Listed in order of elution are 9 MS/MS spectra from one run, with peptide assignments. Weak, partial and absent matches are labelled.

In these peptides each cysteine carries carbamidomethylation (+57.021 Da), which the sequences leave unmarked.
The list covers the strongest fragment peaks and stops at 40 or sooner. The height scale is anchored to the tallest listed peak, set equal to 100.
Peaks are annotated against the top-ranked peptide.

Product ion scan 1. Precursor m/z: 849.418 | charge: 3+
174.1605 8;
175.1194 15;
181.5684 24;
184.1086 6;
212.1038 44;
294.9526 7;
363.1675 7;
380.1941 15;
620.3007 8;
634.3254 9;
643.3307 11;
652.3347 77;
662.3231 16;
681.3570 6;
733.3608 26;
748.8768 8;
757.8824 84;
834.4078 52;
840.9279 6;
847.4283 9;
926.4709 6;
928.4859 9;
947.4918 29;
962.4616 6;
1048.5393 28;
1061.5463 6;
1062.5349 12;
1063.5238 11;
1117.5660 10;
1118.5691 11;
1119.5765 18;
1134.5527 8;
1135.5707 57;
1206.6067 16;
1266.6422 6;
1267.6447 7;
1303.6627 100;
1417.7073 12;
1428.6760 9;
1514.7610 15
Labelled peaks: y1+ at 175.1194 | y5+ at 620.3007 | y7+ at 847.4283 | b13++ at 643.3307 | b13-H2O++ at 634.3254
Likeliest peptide: NASIESK(+42.01)TGLAGNQATNGK(+42.01)TQTDR (confidence 35%)
Observed mass: 2545.232 Da

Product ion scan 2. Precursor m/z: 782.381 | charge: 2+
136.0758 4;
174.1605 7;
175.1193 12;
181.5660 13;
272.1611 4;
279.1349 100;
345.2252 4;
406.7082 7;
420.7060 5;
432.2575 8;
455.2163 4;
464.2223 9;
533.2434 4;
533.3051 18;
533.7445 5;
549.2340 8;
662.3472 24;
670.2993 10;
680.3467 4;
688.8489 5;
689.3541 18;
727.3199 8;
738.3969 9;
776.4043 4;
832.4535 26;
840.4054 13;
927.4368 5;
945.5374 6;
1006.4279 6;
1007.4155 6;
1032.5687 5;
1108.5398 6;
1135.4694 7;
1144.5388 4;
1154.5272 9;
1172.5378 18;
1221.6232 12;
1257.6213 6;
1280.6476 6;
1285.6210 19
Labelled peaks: y2+ at 279.1349 | b6+ at 670.2993 | b7+ at 727.3199 | b8+ at 840.4054 | b8++ at 420.7060 | b9+ at 927.4368 | b9++ at 464.2223 | b12+ at 1172.5378 | b13+ at 1285.6210 | b8-CH4SO+ at 776.4043 | b9-H2O++ at 455.2163 | b12-CH4SO+ at 1108.5398 | b12-H2O+ at 1154.5272 | b13-CH4SO+ at 1221.6232 | a12+ at 1144.5388 | a13+ at 1257.6213 | int(SAI) at 272.1611 | imm. Y at 136.0758
Likeliest peptide: M(+15.99)HSAGK(+42.01)GISSSAIPY (confidence 85%)
Elemental formula: C67H106N18O23S
Explained intensity: 54%
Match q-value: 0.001
Observed mass: 1562.747 Da

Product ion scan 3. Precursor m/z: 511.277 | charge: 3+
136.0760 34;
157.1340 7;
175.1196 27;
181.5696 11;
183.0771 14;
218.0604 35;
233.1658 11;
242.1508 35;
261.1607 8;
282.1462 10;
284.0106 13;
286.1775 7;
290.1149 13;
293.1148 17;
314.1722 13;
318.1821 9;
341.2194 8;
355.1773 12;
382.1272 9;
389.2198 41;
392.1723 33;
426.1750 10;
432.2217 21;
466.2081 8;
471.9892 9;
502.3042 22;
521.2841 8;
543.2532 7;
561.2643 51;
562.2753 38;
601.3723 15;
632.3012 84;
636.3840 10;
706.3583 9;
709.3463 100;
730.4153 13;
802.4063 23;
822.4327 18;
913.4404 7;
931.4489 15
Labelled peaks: y1+ at 175.1196 | y3+ at 432.2217 | y4+ at 561.2643 | y5+ at 632.3012 | y6+ at 802.4063 | y7+ at 931.4489 | b2+ at 242.1508 | b3+ at 389.2198 | b4+ at 502.3042 | b5+ at 601.3723 | b6+ at 730.4153 | y4-H2O+ at 543.2532 | y7-H2O+ at 913.4404 | int(FL-CO) at 233.1658 | int(FL) at 261.1607 | int(K(+42.01)F) at 318.1821
Likeliest peptide: AK(+42.01)FLVEK(+42.01)AEQER (confidence 85%)
Elemental formula: C68H110N18O22
Explained intensity: 46%
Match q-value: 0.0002
Observed mass: 1530.809 Da

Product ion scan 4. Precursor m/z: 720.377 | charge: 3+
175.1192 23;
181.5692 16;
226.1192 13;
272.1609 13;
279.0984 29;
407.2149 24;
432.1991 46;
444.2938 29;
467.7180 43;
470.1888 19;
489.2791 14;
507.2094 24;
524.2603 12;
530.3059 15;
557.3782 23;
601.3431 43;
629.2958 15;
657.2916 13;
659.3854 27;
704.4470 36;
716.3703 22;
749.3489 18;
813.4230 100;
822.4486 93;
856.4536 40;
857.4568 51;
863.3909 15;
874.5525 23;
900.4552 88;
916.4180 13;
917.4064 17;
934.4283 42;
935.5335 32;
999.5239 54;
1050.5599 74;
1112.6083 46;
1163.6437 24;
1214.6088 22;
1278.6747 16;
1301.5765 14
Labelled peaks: y1+ at 175.1192 | y5+ at 530.3059 | y6+ at 601.3431 | y7+ at 716.3703 | y8+ at 813.4230 | y8++ at 407.2149 | y9+ at 900.4552 | y10+ at 999.5239 | y11+ at 1112.6083 | b2+ at 272.1609 | b6+ at 749.3489 | b7+ at 863.3909 | b7++ at 432.1991 | b8+ at 934.4283 | b8++ at 467.7180 | b9++ at 524.2603 | b8-H2O+ at 916.4180 | b8-NH3+ at 917.4064
Likeliest peptide: TK(+42.01)TDFNNAILVSPDAGGAK(+42.01)R (confidence 80%)
Observed mass: 2158.109 Da

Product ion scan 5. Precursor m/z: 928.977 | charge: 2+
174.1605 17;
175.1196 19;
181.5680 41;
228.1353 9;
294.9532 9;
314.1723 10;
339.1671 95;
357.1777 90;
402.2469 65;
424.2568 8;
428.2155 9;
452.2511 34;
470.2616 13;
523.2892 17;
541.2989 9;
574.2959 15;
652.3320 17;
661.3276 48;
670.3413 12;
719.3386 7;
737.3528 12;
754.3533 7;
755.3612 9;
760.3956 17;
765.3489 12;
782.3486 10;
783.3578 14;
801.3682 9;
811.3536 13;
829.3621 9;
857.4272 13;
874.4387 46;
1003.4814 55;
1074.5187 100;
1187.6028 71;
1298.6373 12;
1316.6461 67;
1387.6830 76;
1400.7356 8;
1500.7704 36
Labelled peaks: y1+ at 175.1196 | y3+ at 402.2469 | y5+ at 574.2959 | y6+ at 661.3276 | y7+ at 760.3956 | y8+ at 874.4387 | y9+ at 1003.4814 | y10+ at 1074.5187 | y11+ at 1187.6028 | y12+ at 1316.6461 | y13+ at 1387.6830 | y14+ at 1500.7704 | b3+ at 357.1777 | b4+ at 470.2616 | b5+ at 541.2989 | b6+ at 670.3413 | y12-H2O+ at 1298.6373 | b3-H2O+ at 339.1671 | b4-H2O+ at 452.2511 | b5-H2O+ at 523.2892 | b6-H2O+ at 652.3320 | int(GK(+42.01)) at 228.1353 | int(LAE) at 314.1723 | int(LAEN) at 428.2155
Likeliest peptide: EGK(+42.01)LAELAENVSGDGK(+42.01)R (confidence 90%)
Elemental formula: C77H129N23O30
Explained intensity: 83%
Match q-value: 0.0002
Observed mass: 1855.939 Da

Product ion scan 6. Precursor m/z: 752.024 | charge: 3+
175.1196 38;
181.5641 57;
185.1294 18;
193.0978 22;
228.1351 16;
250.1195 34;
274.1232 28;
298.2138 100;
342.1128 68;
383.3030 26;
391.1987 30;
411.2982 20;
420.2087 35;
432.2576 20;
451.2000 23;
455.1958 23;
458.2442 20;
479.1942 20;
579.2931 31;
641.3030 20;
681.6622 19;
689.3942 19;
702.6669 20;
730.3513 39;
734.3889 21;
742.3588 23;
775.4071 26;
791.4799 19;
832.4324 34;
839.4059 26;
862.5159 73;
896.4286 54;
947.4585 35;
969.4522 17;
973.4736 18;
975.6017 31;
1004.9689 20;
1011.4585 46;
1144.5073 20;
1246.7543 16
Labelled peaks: y1+ at 175.1196 | y3+ at 432.2576 | y4+ at 579.2931 | y5+ at 742.3588 | y6+ at 839.4059 | y6++ at 420.2087 | y7+ at 896.4286 | y8+ at 1011.4585 | b6++ at 391.1987 | y6-CH4SO+ at 775.4071 | y7-CH4SO+ at 832.4324 | y8-CH4SO+ at 947.4585 | a2+ at 250.1195
Likeliest peptide: NYYGK(+42.01)LGYELDGPYM(+15.99)SK(+42.01)R (confidence 40%)
Observed mass: 2253.050 Da

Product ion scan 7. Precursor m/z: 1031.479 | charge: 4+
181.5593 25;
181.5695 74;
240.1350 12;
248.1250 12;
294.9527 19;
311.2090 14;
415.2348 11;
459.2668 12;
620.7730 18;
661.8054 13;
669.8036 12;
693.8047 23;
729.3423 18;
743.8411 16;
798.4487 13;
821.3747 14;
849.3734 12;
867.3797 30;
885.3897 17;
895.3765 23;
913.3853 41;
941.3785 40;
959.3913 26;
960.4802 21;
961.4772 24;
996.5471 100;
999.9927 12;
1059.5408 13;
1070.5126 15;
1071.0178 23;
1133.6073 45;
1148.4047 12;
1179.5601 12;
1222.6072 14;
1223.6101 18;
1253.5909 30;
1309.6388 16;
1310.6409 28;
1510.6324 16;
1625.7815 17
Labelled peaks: y4+ at 459.2668 | y7+ at 798.4487 | y9+ at 996.5471 | y10+ at 1133.6073 | y22++ at 1253.5909 | b3+ at 415.2348 | b11++ at 693.8047 | b10-H2O++ at 620.7730
Likeliest peptide: FPK(+42.01)EVEDHSM(+15.99)QVMPGDNVEMECDLIHPTPLEVGQR via the M+1 peak (confidence 50%); FPK(+42.01)EVEDHSMQVM(+15.99)PGDNVEMECDLIHPTPLEVGQR via the M+1 peak (confidence 5%)
Positional isomers that this scan does not fully resolve.
Observed mass: 4121.887 Da (M+1 peak)

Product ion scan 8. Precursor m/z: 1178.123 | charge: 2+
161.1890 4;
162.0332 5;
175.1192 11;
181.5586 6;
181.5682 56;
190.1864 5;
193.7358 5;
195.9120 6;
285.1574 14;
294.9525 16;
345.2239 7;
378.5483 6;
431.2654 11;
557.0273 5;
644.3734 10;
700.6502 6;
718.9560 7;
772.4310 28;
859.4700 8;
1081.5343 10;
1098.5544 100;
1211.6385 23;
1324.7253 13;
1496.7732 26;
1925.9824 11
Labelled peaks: y1+ at 175.1192 | y2+ at 345.2239 | y5+ at 644.3734 | y6+ at 772.4310 | y9+ at 1098.5544 | y10+ at 1211.6385 | y11+ at 1324.7253 | y13+ at 1496.7732 | b3+ at 431.2654 | b7+ at 859.4700 | y9-NH3+ at 1081.5343 | int(K(+42.01)N) at 285.1574
Likeliest peptide: FLK(+42.01)NSNLGDIIPNDQGEIK(+42.01)R (confidence 40%)
Observed mass: 2354.231 Da

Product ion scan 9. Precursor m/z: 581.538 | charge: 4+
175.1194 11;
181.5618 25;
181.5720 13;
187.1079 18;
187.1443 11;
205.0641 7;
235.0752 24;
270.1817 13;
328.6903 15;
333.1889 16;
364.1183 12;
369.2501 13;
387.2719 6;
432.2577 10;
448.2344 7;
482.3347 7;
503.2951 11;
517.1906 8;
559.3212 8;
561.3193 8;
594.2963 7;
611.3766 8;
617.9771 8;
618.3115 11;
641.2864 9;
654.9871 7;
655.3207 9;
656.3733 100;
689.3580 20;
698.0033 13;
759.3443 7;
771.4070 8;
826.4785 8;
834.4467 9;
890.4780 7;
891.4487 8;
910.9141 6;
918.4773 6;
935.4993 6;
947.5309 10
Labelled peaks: y1+ at 175.1194 | y3+ at 333.1889 | y4+ at 432.2577 | y5+ at 503.2951 | y7+ at 689.3580 | y17+++ at 594.2963 | y18+++ at 617.9771 | b17++ at 910.9141 | y8-NH3+ at 771.4070 | b14-H2O++ at 759.3443 | a2+ at 187.1079 | y18+++ iso1 at 618.3115
Likeliest peptide: DVQEAGS(+79.97)TEPIVKTVGEAVASR (confidence 35%); DVQEAGSTEPIVKT(+79.97)VGEAVASR (confidence 25%); DVQEAGST(+79.97)EPIVKTVGEAVASR (confidence 20%)
Positional isomers that this scan does not fully resolve.
Observed mass: 2322.123 Da

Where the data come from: The sample was obtained from Saccharomyces cerevisiae. The sample: material: cells; medium: medium lacking leucine and uracil. The proteins had been digested by trypsin. Mass spectrometer: Orbitrap Eclipse. Fragmentation method: HCD.